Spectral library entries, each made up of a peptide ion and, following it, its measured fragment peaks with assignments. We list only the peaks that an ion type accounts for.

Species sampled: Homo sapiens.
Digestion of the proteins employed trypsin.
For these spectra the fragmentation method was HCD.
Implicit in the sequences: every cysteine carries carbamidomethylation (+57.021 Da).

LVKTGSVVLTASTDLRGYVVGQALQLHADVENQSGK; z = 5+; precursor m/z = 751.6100
685.425|999 b7
947.449|725 y9
784.494|662 b8
1084.502|573 y10
185.165|478 a2
129.103|474 y1-H2O
953.162|365 y27^3
542.755|355 y10^2
876.406|337 y8
895.794|327 y25^3
794.757|319 y22^3
533.268|284 y5
991.188|267 y28^3 iso1
291.166|255 y3
847.928|254 y16^2
919.473|238 y26^3
213.160|228 b2
761.378|217 y7
667.416|204 b7-H2O
1197.585|188 y11
662.310|177 y6
719.868|172 y13^2
755.888|147 y14^2 iso1
755.386|142 y14^2
654.817|137 y12-NH3^2
990.857|130 y28^3
490.811|125 b10-H2O^2
204.135|124 y2
586.358|120 b6
110.072|119 immonium H
Est. probability: 0.99

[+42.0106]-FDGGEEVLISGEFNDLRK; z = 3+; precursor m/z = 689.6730
120.081|999 immonium F
1065.533|852 y9
162.092|798 a1
677.241|524 b6
416.298|467 y3
978.501|324 y8
1178.616|322 y10
277.118|250 a2
792.435|233 y6
548.198|225 b5
373.135|197 internal GGEE
776.306|184 b7
187.071|178 internal GE
305.113|170 b2
1291.700|166 y11
147.113|156 y1
129.102|153 y1-H2O
659.230|140 b6-H2O
287.103|131 b2-H2O
244.093|129 internal GGE
Est. probability: 0.99

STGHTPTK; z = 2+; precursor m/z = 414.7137
129.102|999 y1-H2O
147.112|847 y1
640.339|610 y6
345.212|459 y3
161.092|455 a2
130.086|454 y1-NH3
405.705|440 prec-H2O^2
320.673|429 y6^2
371.197|372 y7^2
110.071|352 immonium H
189.086|298 b2
446.259|259 y4
484.214|254 b5
292.163|181 y5^2
622.327|180 y6-H2O
311.668|163 y6-H2O^2
296.134|158 internal TGH
664.302|121 b7-H2O
228.098|111 b3-H2O
383.165|104 b4
171.076|104 b2-H2O
Est. probability: 0.99